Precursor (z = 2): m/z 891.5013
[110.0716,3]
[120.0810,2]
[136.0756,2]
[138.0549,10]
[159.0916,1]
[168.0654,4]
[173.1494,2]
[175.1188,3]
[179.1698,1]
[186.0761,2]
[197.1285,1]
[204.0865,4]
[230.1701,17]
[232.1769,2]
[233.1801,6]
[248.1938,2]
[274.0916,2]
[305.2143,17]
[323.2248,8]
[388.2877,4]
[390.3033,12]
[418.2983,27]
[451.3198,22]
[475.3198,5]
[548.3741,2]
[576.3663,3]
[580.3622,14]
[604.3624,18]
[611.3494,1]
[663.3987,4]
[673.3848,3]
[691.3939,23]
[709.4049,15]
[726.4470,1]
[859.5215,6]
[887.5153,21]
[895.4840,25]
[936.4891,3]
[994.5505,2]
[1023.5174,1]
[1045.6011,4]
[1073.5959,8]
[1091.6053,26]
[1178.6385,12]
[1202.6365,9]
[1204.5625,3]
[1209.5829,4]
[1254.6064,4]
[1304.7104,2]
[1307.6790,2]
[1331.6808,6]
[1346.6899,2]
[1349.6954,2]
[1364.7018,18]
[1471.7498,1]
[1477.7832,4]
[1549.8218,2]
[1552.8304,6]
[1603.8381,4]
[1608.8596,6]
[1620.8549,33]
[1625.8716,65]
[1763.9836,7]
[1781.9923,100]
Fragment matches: 451.3198: y(1), 580.3622: y(2), 709.4049: y(3), 895.4840: y(4), 994.5505: y(5), 1091.6053: y(6), 1178.6385: y(7), 1307.6790: y(8), 1364.7018: y(9), 418.2983: b(1), 475.3198: b(2), 604.3624: b(3), 691.3939: b(4), 887.5153: b(6), 1073.5959: b(7), 1202.6365: b(8), 1331.6808: b(9), 1346.6899: y(9)-H2O, 673.3848: b(4)-H2O, 390.3033: a(1), 576.3663: a(3), 663.3987: a(4), 859.5215: a(6), 1045.6011: a(7), 1781.9923: prec, 197.1285: internal-PV, 159.0916: immonium W, 305.2143: tag ion
Best hit: (tmtpro)-IGESPVWEEK(tmtpro)
Confidence: 0.99
Modified residues: a TMTpro tag on the N-terminus and a TMTpro tag on K10 | Molecular formula: C69[13C]14H130N14[15N]4O24 | Mass error: +1.3 ppm | From protein: Regucalcin (RGN, A0A9F5MWN4) | Position in protein: 16-25 | Taxon: Python bivittatus | Order taken from the database: none

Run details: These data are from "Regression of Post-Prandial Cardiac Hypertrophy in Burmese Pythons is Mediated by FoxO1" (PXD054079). Sample from Python bivittatus. Conditions of this sample: material: heart ventricle tissue; mixed: pooled feeding timepoints (TMT multiplex). Enzymatic digestion was performed using trypsin. Tandem mass spectra were obtained on Q Exactive HF-X. Multiply charged fragments may be listed at their singly charged m/z, since the data were charge-deconvoluted.